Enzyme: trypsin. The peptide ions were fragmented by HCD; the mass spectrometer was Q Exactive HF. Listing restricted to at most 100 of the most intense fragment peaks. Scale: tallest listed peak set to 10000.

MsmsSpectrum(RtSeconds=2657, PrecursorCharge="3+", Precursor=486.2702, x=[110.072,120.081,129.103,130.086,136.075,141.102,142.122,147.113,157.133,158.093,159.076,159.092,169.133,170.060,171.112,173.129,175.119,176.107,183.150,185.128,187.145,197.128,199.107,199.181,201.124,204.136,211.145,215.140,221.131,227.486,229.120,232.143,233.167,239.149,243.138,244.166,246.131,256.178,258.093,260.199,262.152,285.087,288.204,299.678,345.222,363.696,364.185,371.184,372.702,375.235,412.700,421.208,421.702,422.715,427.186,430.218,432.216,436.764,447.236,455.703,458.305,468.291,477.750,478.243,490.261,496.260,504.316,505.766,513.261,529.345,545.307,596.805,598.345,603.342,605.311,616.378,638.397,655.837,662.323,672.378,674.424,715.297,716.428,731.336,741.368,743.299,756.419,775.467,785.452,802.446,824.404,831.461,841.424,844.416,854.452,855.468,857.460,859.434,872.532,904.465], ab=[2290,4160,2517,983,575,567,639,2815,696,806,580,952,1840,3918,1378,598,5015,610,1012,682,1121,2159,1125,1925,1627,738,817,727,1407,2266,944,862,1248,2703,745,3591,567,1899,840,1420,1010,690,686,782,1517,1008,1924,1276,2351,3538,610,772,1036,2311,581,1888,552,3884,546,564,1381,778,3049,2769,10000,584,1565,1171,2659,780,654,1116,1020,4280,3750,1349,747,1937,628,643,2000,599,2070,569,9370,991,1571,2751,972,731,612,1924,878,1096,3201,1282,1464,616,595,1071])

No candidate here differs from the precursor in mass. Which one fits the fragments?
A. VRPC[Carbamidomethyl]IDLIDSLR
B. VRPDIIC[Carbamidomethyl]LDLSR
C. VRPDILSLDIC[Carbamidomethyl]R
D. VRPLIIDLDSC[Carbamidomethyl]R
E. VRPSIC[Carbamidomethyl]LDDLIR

Final answer: A, VRPC[Carbamidomethyl]IDLIDSLR. The number of matched b and y ions is 12 for A, 7 for B, 2 for C, 2 for D and 4 for E.

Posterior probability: 99%
Fragment ions: 490.261 -> y4; 741.368 -> b6; 175.119 -> y1; 603.342 -> y5; 120.081 -> b2-NH3^2+; 375.235 -> y3; 854.452 -> b7; 239.149 -> b2-NH3; 513.261 -> b4; 716.428 -> y6; 831.461 -> y7; 256.178 -> b2; 371.184 -> b6^2+; 158.093 -> y1-NH3; 288.204 -> y2